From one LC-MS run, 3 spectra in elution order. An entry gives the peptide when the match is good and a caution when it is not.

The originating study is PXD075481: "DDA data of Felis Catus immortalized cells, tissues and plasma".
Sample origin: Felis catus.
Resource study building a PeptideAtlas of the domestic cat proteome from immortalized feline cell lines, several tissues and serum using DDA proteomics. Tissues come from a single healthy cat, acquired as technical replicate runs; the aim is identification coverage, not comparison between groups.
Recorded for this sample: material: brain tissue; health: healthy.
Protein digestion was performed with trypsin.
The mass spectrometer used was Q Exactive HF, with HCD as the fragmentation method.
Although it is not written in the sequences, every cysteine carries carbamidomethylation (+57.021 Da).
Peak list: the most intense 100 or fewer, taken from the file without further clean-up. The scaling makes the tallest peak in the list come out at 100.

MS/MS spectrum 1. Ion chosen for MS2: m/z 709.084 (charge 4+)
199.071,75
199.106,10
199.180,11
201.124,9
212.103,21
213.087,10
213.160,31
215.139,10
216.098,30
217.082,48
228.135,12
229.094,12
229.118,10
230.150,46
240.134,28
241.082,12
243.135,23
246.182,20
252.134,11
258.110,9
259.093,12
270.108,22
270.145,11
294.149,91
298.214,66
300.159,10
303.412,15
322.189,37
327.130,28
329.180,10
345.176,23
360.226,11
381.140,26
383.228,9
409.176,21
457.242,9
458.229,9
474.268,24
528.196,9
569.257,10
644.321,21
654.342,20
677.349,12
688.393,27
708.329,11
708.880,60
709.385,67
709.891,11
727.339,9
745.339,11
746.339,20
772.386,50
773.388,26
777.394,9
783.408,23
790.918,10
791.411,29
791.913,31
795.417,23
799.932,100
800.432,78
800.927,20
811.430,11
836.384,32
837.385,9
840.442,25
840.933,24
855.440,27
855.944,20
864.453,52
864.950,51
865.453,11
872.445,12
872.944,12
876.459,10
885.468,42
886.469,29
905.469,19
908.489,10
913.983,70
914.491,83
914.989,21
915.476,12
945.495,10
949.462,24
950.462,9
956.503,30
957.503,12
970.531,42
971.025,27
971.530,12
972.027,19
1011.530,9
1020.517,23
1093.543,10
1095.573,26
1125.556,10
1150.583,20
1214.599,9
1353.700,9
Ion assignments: b2-H2O at 199.07, b2 at 217.08, y2-CH4SO at 230.15, y2 at 294.15, b3-H2O at 327.13, y3-CH4SO at 345.18, y3 at 409.18, b14-H2O++ at 727.34, y8-CH4SO at 772.39, y8-CH4SO isotope at 773.39, y22+++ at 777.39, y8 at 836.38, y8 isotope at 837.39, y17-CH4SO++ at 840.44, y17++ at 872.45, y17++ isotope at 872.94, y9-CH4SO at 885.47, y9-CH4SO isotope at 886.47, y9 at 949.46, y9 isotope at 950.46, y10-CH4SO at 956.50, y10-CH4SO isotope at 957.50, y10 at 1020.52, y12-CH4SO at 1150.58, y12 at 1214.60
Match: DTQGTEEEKAPTALFGHALGAGLEDM(+15.99)K via the M+1 peak
Confidence: likely
Other contenders: DTQ(+0.98)GTEEEKAPTALFGHALGAGLEDM(+15.99)K (unlikely)
The extra dalton could be deamidation or an isotope peak.

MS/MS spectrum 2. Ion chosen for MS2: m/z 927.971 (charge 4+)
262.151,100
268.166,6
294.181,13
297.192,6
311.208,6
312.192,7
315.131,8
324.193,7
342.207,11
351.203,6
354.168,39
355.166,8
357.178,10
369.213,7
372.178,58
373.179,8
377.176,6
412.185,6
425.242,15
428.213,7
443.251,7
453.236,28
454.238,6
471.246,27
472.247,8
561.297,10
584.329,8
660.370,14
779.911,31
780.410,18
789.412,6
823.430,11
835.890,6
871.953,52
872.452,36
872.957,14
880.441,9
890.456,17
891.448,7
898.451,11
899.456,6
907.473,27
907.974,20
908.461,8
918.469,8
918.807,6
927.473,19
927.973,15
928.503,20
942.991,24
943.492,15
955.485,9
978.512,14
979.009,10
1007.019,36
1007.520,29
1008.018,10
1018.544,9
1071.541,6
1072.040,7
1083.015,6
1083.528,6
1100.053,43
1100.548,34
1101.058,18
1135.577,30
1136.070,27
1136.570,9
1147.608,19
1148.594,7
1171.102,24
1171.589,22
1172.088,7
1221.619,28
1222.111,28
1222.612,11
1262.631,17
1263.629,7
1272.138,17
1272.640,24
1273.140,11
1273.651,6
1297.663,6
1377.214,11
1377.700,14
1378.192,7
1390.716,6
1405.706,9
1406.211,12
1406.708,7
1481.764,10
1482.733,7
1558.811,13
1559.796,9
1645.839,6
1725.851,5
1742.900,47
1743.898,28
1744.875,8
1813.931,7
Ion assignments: y2 at 262.15, int GPL at 268.17, int PLT-H2O at 294.18, int PAK at 297.19, int PLT at 312.19, int ENA at 315.13, int IEV-H2O at 324.19, int IEV at 342.21, b3-H2O at 354.17, int LEN at 357.18, int GPLT at 369.21, b3 at 372.18, b3 isotope at 373.18, y3 at 377.18, int LENA at 428.21, a4 at 443.25, b4-H2O at 453.24, b4-H2O isotope at 454.24, b4 at 471.25, b4 isotope at 472.25, y5 at 561.30, b5 at 584.33, y6 at 660.37, y14++ at 779.91, y14++ isotope at 780.41, y7 at 789.41, y15++ at 823.43, y16++ at 871.95, y16++ isotope at 872.45, y16++ 2nd isotope at 872.96, b8-H2O at 880.44, y8 at 890.46, b8 at 898.45, b8 isotope at 899.46, y17++ at 907.47, y17++ isotope at 907.97, y28+++ at 918.47, y28+++ isotope at 918.81, y18++ at 942.99, y18++ isotope at 943.49, b9 at 955.49, y19++ at 978.51, y19++ isotope at 979.01, y20++ at 1007.02, y20++ isotope at 1007.52, y20++ 2nd isotope at 1008.02, y9 at 1018.54, y21++ at 1071.54, y21++ isotope at 1072.04, y22++ at 1100.05, y22++ isotope at 1100.55, y22++ 2nd isotope at 1101.06, y23++ at 1135.58, y23++ isotope at 1136.07, y23++ 2nd isotope at 1136.57, y10 at 1147.61, b11-NH3 at 1148.59, y24++ at 1171.10, y25++ at 1221.62, y25++ isotope at 1222.11, y25++ 2nd isotope at 1222.61, y11 at 1262.63, y11 isotope at 1263.63, y26++ at 1272.14, y26++ isotope at 1272.64, y26++ 2nd isotope at 1273.14, y26++ 3rd isotope at 1273.65, y28++ at 1377.21, y12 at 1390.72, y29++ at 1405.71, y29++ isotope at 1406.21, y29++ 2nd isotope at 1406.71, y14 at 1558.81, y15 at 1645.84, y16-NH3 at 1725.85, y16 at 1742.90, y16 isotope at 1743.90, y17 at 1813.93
Match: EIEVLENAGPLTTAAGEGAAAPSPAKDEKTEVALDSR via the M+1 peak
Confidence: confident
Share of listed intensity explained: 86%

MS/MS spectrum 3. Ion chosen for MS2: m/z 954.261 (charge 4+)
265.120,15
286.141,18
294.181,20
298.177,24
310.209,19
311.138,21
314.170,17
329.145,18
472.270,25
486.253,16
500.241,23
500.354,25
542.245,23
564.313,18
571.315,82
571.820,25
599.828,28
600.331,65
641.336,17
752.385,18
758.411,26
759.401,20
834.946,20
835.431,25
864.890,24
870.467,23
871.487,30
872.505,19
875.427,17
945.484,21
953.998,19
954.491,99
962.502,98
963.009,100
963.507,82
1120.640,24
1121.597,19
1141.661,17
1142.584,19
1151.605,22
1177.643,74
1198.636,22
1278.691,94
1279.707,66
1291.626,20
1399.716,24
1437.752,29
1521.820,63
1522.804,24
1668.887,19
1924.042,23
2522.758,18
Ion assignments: int TY at 265.12, int AEI at 314.17, int AGAE at 329.15, y4 at 500.35, b7 at 758.41, y15++ at 834.95, y16++ at 870.47, b8 at 871.49, y18++ at 962.50, y18++ isotope at 963.01, y18++ 2nd isotope at 963.51, y9 at 1120.64, y21-NH3++ at 1142.58, y10 at 1177.64, b12 at 1198.64, y11 at 1278.69, y14 at 1521.82, y15 at 1668.89
Match: FPELSLALAQAGAEILTYPSAFGSVTGPAHWEVLLR via the M+2 peak
Confidence: probable
Share of listed intensity explained: 45%